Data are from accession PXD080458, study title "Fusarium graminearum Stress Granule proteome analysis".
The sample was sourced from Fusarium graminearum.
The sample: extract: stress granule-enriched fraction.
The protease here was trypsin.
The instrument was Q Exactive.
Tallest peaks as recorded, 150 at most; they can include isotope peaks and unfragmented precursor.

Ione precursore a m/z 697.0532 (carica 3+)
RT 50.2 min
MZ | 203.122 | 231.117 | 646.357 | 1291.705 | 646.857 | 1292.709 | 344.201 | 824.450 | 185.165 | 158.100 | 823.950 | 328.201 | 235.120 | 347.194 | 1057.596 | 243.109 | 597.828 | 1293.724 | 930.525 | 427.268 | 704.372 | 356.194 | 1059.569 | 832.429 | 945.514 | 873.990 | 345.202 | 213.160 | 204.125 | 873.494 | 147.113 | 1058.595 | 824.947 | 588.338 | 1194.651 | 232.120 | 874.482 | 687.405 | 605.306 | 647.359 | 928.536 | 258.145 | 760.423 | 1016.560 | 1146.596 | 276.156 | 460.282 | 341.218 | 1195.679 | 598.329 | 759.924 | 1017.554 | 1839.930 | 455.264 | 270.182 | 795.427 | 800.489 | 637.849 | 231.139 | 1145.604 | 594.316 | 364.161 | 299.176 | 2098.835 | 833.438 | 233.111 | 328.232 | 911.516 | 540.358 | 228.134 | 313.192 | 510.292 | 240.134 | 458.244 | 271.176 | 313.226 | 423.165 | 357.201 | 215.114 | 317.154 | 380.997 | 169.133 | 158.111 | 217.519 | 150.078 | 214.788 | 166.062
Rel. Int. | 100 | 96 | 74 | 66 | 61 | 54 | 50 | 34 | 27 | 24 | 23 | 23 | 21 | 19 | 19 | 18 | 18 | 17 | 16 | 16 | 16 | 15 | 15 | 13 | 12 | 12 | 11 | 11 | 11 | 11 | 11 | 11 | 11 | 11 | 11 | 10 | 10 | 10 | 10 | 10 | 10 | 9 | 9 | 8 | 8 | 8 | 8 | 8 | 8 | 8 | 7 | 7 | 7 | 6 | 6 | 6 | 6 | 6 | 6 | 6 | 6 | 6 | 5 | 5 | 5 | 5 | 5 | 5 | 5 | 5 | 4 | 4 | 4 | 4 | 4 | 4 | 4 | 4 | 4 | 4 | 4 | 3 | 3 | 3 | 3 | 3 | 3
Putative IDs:
- MVLVGAGGIPHEQLVQLAEK (near certain, 99%)
Formula: C93H157N25O27S
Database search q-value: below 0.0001
Protein: mitochondrial processing peptidase (FUG_LOCUS258044, A0A2H3HA38)
Location: 221-240
Species: Gibberella zeae
Order taken from the database: M1-V2, G5-A6, G7-I9, E12-Q13
Annotation:
  147.113 y1 +K
  276.156 y2 +E
  347.194 y3 +A
  460.282 y4 +L
  588.338 y5 +Q
  687.405 y6 +V
  800.489 y7 +L
  1057.596 y9 +EQ
  1194.651 y10 +H
  597.828 y10 2+
  1291.705 y11 +P
  646.357 y11 2+
  759.924 y14 2+ +GGI
  823.950 y16 2+ +GA
  231.117 b2 +MV
  344.201 b3 +L
  258.145 y2-H2O
  911.516 y8-NH3
  637.849 y11-NH3 2+
  203.122 a2
  185.165 int VL-CO
  213.160 int VL
  228.134 int VQ
  235.120 int PH
  243.109 int GAGG
  270.182 int LVG
  341.218 int QLV
  364.161 int PHE
  605.306 int PHEQL
  704.372 int PHEQLV
  204.125 a2 isotope
  232.120 b2 isotope
  345.202 b3 isotope
  598.329 y10 2+ isotope
  646.857 y11 2+ isotope
  647.359 y11 2+ 2nd isotope
  760.423 y14 2+ isotope
  824.450 y16 2+ isotope
  824.947 y16 2+ 2nd isotope
  1058.595 y9 isotope
  1292.709 y11 isotope